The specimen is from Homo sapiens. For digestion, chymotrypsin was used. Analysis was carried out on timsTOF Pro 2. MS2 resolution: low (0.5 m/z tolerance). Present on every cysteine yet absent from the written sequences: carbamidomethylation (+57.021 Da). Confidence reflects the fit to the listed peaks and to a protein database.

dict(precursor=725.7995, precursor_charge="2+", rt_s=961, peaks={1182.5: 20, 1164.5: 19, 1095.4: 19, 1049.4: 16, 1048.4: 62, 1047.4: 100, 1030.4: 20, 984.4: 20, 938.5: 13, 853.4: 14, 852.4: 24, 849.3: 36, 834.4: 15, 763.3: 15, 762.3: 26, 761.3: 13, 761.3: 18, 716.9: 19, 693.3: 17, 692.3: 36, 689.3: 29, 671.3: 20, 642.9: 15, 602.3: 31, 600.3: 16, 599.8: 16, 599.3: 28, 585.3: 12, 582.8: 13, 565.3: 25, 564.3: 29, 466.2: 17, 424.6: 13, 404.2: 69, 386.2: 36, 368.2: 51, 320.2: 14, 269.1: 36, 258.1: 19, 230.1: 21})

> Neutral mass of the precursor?
Using (m/z − 1.00728) × 2, the mass is 1449.584 Da.

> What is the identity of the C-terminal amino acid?
Residue: tyrosine (Y).

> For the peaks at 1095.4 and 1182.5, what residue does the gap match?
The gap equals 87.1 and corresponds to serine (S), which has a residue mass of 87.0.

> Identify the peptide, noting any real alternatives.
* SSTQPTSYDQSSY	0.99

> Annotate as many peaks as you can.
269.1: y2+, 599.3: y5+, 762.3: y6+, 849.3: y7+, 1047.4: y9+, 404.2: b4+, 602.3: b6+, 689.3: b7+, 852.4: b8+, 1095.4: b10+, 1182.5: b11+, 466.2: y4-H2O+, 1030.4: y9-NH3+, 258.1: b3-H2O+, 386.2: b4-H2O+, 585.3: b6-NH3+, 671.3: b7-H2O+, 834.4: b8-H2O+, 1164.5: b11-H2O+, 716.9: precursor-H2O++, 763.3: y6+ 13C, 853.4: b8+ 13C, 1048.4: y9+ 13C

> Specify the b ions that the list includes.
b4, b6, b7, b8, b10 and b11.